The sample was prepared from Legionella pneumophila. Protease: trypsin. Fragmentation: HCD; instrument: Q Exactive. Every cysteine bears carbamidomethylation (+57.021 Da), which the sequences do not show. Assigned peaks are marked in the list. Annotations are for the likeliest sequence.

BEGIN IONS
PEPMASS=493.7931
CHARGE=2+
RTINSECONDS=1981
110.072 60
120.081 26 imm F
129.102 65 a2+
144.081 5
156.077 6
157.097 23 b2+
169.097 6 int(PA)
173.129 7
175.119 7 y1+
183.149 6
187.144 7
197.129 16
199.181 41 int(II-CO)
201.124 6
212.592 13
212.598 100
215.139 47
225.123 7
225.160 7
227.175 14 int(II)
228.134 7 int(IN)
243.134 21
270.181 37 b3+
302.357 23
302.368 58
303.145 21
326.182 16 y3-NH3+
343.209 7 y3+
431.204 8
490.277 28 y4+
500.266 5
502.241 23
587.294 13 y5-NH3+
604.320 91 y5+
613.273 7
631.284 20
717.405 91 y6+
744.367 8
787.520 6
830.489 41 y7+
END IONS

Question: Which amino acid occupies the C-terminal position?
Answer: Arginine, symbol R.

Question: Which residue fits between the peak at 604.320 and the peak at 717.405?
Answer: The step is 113.085; leucine or isoleucine (L/I) has residue mass 113.084 and matches it.

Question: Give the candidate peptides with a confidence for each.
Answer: GVIINFPAR
Confidence: very high, 99%

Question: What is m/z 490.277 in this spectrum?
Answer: m/z 490.277, ion y4+, the last 4 residues (FPAR), charge 1+.